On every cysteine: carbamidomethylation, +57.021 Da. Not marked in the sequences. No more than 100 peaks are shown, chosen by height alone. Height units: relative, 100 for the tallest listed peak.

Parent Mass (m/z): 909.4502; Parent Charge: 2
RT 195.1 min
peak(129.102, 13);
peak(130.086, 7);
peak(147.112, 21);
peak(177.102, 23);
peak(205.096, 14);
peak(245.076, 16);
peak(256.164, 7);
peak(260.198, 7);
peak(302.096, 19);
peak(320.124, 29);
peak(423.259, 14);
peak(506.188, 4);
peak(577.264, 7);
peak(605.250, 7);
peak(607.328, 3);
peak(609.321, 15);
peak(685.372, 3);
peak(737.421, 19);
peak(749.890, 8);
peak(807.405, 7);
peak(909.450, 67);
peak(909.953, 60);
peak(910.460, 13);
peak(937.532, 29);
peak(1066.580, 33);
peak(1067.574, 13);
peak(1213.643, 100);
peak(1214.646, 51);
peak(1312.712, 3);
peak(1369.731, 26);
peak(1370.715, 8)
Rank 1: GFDEGVFESIKADYLK
Chance of being right: 99%
Calculated monoisotopic mass: 1816.8883 Da | Mass error: -1.4 ppm | Intensity explained: 98% | Observed mass: 1816.886 Da
Peak assignments: y1 at 147.112, y2 at 260.198, y3 at 423.259, y5 at 609.321, y6 at 737.421, y8 at 937.532, y9 at 1066.580, y10 at 1213.643, y10^2 at 607.328, y11 at 1312.712, y12 at 1369.731, y12^2 at 685.372, y13^2 at 749.890, y14^2 at 807.405, b2 at 205.096, b3 at 320.124, b5 at 506.188, b6 at 605.250, y1-H2O at 129.102, y1-NH3 at 130.086, a2 at 177.102, a6 at 577.264, precursor^2 at 909.450, int. DE at 245.076, int. DEG at 302.096, precursor^2 13C at 909.953, precursor^2 13C2 at 910.460, y9 13C at 1067.574, y10 13C at 1214.646

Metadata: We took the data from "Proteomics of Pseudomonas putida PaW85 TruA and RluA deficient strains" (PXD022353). Sample organism: Pseudomonas putida KT2440. The sample: strain: PaW85 (KT2440 isogenic); material: whole cells; genotype: wild type; medium: M9 glucose + casamino acids; time: mid-log phase. Protease for the digest: trypsin. Spectra were acquired on LTQ Orbitrap XL.